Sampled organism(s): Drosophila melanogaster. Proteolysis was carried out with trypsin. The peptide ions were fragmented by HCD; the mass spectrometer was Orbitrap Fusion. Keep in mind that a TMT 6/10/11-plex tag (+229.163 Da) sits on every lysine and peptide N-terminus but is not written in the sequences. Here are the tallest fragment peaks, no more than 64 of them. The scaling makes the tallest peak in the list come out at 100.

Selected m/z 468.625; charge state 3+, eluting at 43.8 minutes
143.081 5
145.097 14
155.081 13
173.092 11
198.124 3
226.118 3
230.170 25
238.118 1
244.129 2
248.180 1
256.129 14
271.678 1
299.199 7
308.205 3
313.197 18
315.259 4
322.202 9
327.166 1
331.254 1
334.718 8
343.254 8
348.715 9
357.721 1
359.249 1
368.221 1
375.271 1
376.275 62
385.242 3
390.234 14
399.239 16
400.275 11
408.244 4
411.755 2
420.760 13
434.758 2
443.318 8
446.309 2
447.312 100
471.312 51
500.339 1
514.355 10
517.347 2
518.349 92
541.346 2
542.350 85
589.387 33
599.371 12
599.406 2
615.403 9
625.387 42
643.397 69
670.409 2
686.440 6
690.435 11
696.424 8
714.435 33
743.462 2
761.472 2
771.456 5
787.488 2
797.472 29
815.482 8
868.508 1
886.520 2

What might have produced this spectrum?
1) LGAATATAAAK, 99%

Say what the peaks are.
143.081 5 int AA
145.097 14 int AT-CO
155.081 13 int AT-H2O
173.092 11 int AT
198.124 3 ?
226.118 3 int AAT-H2O
230.170 25 whole tag
238.118 1 ?
244.129 2 int AAT
248.180 1 ?
256.129 14 ?
271.678 1 ?
299.199 7 ?
308.205 3 ?
313.197 18 ?
315.259 4 a1
322.202 9 ?
327.166 1 ?
331.254 1 ?
334.718 8 ?
343.254 8 b1
348.715 9 ?
357.721 1 ?
359.249 1 y1-NH3
368.221 1 ?
375.271 1 ?
376.275 62 y1
385.242 3 ?
390.234 14 ?
399.239 16 ?
400.275 11 b2
408.244 4 ?
411.755 2 ?
420.760 13 ?
434.758 2 ?
443.318 8 a3
446.309 2 ?
447.312 100 y2
471.312 51 b3
500.339 1 y3-H2O
514.355 10 a4
517.347 2 ?
518.349 92 y3
541.346 2 ?
542.350 85 b4
589.387 33 y4
599.371 12 ?
599.406 2 ?
615.403 9 a5
625.387 42 b5-H2O
643.397 69 b5
670.409 2 ?
686.440 6 a6
690.435 11 y5
696.424 8 b6-H2O
714.435 33 b6
743.462 2 y6-H2O
761.472 2 y6
771.456 5 ?
787.488 2 a7
797.472 29 b7-H2O
815.482 8 b7
868.508 1 b8-H2O
886.520 2 b8

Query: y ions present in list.
y1, y2, y3, y4, y5 and y6.